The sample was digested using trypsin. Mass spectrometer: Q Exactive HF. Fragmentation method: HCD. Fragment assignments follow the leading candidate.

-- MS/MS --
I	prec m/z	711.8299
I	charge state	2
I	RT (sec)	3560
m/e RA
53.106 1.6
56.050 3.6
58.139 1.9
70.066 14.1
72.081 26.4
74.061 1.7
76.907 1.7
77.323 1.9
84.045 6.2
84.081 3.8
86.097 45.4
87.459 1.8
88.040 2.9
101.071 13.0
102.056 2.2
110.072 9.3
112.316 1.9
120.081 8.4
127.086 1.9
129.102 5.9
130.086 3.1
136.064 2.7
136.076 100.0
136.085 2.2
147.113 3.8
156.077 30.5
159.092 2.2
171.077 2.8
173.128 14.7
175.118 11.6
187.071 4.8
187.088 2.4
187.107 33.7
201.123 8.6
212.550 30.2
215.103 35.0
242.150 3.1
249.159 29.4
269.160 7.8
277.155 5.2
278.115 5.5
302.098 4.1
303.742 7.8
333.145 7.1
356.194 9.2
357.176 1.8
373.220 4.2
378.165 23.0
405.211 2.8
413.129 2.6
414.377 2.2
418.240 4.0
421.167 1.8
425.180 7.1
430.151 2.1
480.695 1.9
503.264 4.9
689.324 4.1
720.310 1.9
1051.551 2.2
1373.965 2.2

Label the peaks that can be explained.
156.08 y1
269.16 y2
356.19 y3
503.26 y4
689.32 y6
215.10 b2
378.17 b3
88.04 a1
187.11 a2
173.13 internal SL-CO
187.07 internal GE
201.12 internal SL
242.15 internal IQ
249.16 internal YI-CO
277.16 internal YI
302.10 internal DGE
357.18 internal IQD
405.21 internal YIQ
72.08 immonium V
84.05 immonium E-H2O
86.10 immonium L/I
101.07 immonium Q
102.06 immonium E
110.07 immonium H
120.08 immonium F
136.08 immonium Y

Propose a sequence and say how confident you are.
DVYIQDGEFSLH
Match confidence: confident

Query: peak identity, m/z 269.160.
The peak at m/z 269.160 is assigned to y2, which represents the last 2 residues (LH), charge 1+.

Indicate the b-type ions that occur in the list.
b2 and b3.

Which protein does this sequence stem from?
Biotin carboxyl carrier protein of acetyl-CoA carboxylase (R53137_KAKDMLNK_00837, A0ABN9YSE8), residues 22 to 33.